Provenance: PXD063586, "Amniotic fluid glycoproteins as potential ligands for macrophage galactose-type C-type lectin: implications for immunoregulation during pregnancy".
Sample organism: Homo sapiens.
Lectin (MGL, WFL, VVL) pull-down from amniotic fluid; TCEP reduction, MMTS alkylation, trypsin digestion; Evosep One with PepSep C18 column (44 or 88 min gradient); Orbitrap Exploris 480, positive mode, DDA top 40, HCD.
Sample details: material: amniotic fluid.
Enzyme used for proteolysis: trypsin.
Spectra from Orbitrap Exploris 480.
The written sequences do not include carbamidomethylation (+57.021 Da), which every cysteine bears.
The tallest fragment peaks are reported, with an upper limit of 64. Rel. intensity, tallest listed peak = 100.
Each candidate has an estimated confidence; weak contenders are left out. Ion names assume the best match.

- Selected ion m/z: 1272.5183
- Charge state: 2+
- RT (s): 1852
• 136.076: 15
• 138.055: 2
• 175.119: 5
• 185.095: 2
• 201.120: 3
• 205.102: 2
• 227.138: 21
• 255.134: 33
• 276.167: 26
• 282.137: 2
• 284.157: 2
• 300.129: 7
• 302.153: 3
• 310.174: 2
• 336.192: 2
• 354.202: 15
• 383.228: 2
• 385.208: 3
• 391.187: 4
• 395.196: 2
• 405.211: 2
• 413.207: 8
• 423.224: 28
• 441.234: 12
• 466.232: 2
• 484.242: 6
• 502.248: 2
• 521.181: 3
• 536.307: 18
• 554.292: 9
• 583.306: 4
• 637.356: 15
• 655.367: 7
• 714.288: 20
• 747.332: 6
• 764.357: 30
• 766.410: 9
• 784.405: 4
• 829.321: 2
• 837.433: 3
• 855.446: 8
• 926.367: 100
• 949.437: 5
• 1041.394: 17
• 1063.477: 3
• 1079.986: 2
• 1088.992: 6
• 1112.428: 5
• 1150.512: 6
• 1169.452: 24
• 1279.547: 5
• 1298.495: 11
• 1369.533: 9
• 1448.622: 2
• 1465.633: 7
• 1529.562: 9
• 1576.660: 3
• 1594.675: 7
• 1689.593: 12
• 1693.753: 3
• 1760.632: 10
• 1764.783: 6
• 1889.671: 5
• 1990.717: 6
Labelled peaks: 136.076 Y immonium; 175.119 y1; 227.138 a2; 255.134 b2; 276.167 y2; 336.192 b3-H2O; 354.202 b3; 423.224 b4-H2O; 441.234 b4; 536.307 b5-H2O; 637.356 b6-H2O; 655.367 b6; 714.288 y5; 784.405 b7; 829.321 y6; 837.433 b8-H2O; 855.446 b8; 926.367 y7; 1041.394 y8; 1112.428 y9; 1169.452 y10; 1298.495 y11; 1369.533 y12; 1529.562 y13; 1689.593 y14; 1760.632 y15; 1889.671 y16; 1990.717 y17
Proposed sequence: [Delta:H(2)C(2)]-EVVSLTEACCAEGADPDCYDTR (prob. 0.85)
Mods: an acetaldehyde adduct on the N-terminus | Precursor mass error: -1.2 ppm | Share of listed intensity explained: 72% | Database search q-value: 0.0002 | Measured neutral mass: 2543.022 Da | Order not shown by the fragments: E1-V2, C18-D20